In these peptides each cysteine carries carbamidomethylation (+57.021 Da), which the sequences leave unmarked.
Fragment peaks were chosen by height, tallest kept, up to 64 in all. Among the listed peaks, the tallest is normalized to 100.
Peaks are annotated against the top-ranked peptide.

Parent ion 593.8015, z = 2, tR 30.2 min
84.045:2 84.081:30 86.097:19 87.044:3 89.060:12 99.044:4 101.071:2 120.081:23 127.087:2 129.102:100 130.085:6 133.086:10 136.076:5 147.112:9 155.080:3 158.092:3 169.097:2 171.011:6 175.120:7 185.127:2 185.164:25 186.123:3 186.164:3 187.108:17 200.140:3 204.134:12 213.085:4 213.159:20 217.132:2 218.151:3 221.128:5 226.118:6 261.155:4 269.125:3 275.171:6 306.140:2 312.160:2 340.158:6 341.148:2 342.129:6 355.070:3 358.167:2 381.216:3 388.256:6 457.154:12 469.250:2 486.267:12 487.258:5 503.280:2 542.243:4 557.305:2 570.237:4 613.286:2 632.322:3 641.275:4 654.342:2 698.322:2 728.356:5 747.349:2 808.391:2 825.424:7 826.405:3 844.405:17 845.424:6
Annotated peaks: 84.045 is imm(E-H2O), 84.081 is imm(K-NH3), 86.097 is imm(L/I), 129.102 is y1-H2O, 130.085 is y1-NH3, 147.112 is y1, 186.123 is y2-H2O, 187.108 is a2, 204.134 is y2, 275.171 is y3, 342.129 is internal PDE, 388.256 is y4, 457.154 is internal PDED, 503.280 is y5, 570.237 is internal PDEDL, 632.322 is y6, 641.275 is internal PDEDLA, 747.349 is y7, 844.405 is y8
Putative peptide: DVKPDEDLAGK, 0.99
Modified residues: none
Chemical formula: C50H83N13O20
Calculated mass: 1185.5877 Da
Error: +0.6 ppm
Matched intensity: 52%
Organism: Mus musculus
Neutral mass: 1185.588 Da
Order not shown by the fragments: D1-K3

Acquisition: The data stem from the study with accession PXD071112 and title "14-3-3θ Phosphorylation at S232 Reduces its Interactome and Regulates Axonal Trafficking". The specimen is from Mus musculus. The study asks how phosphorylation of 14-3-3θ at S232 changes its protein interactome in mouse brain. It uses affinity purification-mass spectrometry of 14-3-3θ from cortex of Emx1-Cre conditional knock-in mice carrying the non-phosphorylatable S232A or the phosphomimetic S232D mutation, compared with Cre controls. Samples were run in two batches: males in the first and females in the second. The sample: material: cerebral cortex; genotype: 14-3-3θ S232A knock-in; sex: female; time: 3 months of age; extract: anti-14-3-3θ immunoprecipitation. Digest: trypsin. Acquisition: HCD on LTQ Orbitrap Velos.